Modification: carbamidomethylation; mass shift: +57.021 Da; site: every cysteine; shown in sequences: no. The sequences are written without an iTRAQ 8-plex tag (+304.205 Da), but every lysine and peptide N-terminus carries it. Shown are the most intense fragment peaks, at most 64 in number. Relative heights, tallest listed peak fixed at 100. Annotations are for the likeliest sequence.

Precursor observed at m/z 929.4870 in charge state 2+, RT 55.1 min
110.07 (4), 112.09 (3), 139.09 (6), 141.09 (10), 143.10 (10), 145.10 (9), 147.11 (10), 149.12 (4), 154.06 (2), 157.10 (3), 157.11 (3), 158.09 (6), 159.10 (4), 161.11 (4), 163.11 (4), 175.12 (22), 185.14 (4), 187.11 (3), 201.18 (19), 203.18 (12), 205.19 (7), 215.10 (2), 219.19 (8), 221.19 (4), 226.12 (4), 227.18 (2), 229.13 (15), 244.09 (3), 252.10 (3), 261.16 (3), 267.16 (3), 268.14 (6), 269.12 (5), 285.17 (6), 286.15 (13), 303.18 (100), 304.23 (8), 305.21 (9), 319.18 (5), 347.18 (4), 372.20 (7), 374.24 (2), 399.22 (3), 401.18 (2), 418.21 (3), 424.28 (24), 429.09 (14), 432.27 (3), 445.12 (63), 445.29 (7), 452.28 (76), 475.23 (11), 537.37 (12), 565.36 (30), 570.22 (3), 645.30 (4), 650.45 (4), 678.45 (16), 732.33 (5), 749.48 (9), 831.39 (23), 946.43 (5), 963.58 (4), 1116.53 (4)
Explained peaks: y1 = 175.12, y2 = 303.18, y3 = 418.21, b1 = 452.28, b2 = 565.36, b3 = 678.45, b4 = 749.48, b6 = 963.58, y1-H2O = 157.11, y1-NH3 = 158.09, y2-H2O = 285.17, y2-NH3 = 286.15, y3-NH3 = 401.18, y6-CH4SO = 645.30, y7-CH4SO = 732.33, y8-CH4SO = 831.39, y9-CH4SO = 946.43, y11-CH4SO = 1116.53, a1 = 424.28, a2 = 537.37, a3 = 650.45, internal-VS = 187.11, internal-VD = 215.10, internal-LL = 227.18, internal-DQ = 244.09, internal-LAVD = 399.22, R-NH3 immonium = 112.09, tag ion = 305.21
Rank 1: FLLAVDVSGSM[Oxidation]DQR
Confidence: 99%
Mods: oxidation on M11
Molecular formula: C73[13C]7H132N21[15N]O26S
Monoisotopic mass: 1856.9609 Da
Precursor error: -0.8 ppm
From protein: Ro60, Y RNA binding protein (Ro60, A0ABK0LK12)
Observed mass: 1856.959 Da
Stretches of unproven order: V5-D6, V7-M11

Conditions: Sample: Rattus rattus. Experimental condition: material: INS-1E insulinoma cells; strain: INS-1E. The protease here was trypsin. Instrument and fragmentation method: LTQ Orbitrap Velos, HCD.